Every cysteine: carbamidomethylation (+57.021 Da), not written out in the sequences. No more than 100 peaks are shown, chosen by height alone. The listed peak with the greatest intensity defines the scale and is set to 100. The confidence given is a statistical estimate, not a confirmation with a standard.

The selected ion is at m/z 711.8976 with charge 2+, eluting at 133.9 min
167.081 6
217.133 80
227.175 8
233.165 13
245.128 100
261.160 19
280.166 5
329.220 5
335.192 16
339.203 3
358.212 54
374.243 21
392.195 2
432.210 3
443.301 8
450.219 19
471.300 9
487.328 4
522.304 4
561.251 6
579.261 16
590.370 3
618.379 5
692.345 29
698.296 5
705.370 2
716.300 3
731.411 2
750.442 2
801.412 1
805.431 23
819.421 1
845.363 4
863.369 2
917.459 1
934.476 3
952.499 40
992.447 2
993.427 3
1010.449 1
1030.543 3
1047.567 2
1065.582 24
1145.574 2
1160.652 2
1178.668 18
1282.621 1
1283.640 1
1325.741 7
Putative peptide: PFLLFILEDSTK
Reliability: 99%
Modified residues: none; Theoretical neutral mass: 1421.7806 Da; Precursor error: +0.0 ppm; Matched intensity: 87%; Protein match: Alpha-1-antitrypsin homolog (LOC106608112, A0A1S3SAE4); Organism: Salmo salar; Neutral mass: 1421.781 Da
Peaks accounted for: 335.19 = y3, 450.22 = y4, 579.26 = y5, 692.35 = y6, 805.43 = y7, 952.50 = y8, 1065.58 = y9, 1178.67 = y10, 1325.74 = y11, 245.13 = b2, 358.21 = b3, 471.30 = b4, 432.21 = y4-H2O, 561.25 = y5-H2O, 1047.57 = y9-H2O, 1160.65 = y10-H2O, 217.13 = a2, 443.30 = a4, 227.18 = int LL, 233.17 = int FL-CO, 261.16 = int FL, 374.24 = int FLL, 487.33 = int LLFI

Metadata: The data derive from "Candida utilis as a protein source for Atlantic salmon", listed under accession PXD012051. Biological source: Salmo salar. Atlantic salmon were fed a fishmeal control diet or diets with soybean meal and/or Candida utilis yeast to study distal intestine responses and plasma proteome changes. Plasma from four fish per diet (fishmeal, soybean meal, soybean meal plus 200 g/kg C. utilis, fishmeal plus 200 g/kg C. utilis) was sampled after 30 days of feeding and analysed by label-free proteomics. Conditions of this sample: material: blood plasma. The peptides come from proteins digested with trypsin. Spectra were acquired on Q Exactive.